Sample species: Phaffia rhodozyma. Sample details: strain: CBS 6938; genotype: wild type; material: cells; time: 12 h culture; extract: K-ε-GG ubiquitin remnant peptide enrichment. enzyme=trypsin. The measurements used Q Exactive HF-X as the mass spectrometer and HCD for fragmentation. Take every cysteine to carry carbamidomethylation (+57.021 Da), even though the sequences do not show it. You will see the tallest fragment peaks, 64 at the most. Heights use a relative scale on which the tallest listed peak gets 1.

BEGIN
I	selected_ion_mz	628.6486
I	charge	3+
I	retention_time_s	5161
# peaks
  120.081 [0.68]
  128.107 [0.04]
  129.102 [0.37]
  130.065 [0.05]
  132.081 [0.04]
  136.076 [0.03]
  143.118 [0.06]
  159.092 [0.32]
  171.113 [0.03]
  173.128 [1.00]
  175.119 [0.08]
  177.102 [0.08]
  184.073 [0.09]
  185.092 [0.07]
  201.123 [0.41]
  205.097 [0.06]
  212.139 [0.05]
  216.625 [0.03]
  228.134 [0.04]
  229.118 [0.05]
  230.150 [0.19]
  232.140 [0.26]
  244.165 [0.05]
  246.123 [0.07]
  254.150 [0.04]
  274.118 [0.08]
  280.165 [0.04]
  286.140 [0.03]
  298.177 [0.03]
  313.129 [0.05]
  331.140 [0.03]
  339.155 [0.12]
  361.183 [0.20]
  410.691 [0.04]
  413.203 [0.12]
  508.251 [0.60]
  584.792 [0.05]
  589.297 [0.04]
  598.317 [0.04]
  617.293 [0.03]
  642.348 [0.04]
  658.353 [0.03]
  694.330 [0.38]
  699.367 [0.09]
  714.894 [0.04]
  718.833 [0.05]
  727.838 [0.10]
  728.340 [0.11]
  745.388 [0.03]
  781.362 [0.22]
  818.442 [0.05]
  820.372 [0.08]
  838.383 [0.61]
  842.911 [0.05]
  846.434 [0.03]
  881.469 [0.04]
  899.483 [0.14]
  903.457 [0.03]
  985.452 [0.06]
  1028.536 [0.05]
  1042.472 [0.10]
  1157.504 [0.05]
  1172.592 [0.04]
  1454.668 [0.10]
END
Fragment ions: [(173.128, "a2"), (120.081, "immonium F"), (838.383, "y7"), (508.251, "y4"), (201.123, "b2"), (694.330, "y5"), (159.092, "immonium W"), (232.140, "y2"), (781.362, "y6"), (361.183, "y3"), (230.150, "internal TK"), (899.483, "b9"), (413.203, "internal PSLD"), (339.155, "y5-NH3++"), (728.340, "y13++ M+1"), (727.838, "y13++"), (1042.472, "y9"), (1454.668, "y13"), (274.118, "internal SW"), (175.119, "y1"), (177.102, "internal GF-CO"), (820.372, "y7-H2O"), (246.123, "internal SW-CO"), (185.092, "internal PS"), (205.097, "internal GF"), (985.452, "y8"), (229.118, "internal LD"), (212.139, "internal TK-H2O"), (718.833, "y13-H2O++"), (1157.504, "y10"), (313.129, "internal GSW-H2O"), (1028.536, "b10-H2O"), (280.165, "internal PSL-H2O"), (881.469, "b9-H2O"), (1172.592, "b12-H2O"), (410.691, "y7-H2O++"), (298.177, "internal PSL"), (286.140, "internal LDG"), (331.140, "internal GSW"), (617.293, "internal PSLDGF")]
Top hit: TVTKPSLDGFGSWFEGR
Confidence: 99%
Error: +1.4 ppm
Intensity explained: 83%
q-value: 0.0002
From protein: Protein transport protein sec16 (A0A0F7SEA6)
Protein positions: 1052-1068
Protein's organism: Phaffia rhodozyma
Order taken from the database: T1-V2, T3-K4, P5-L7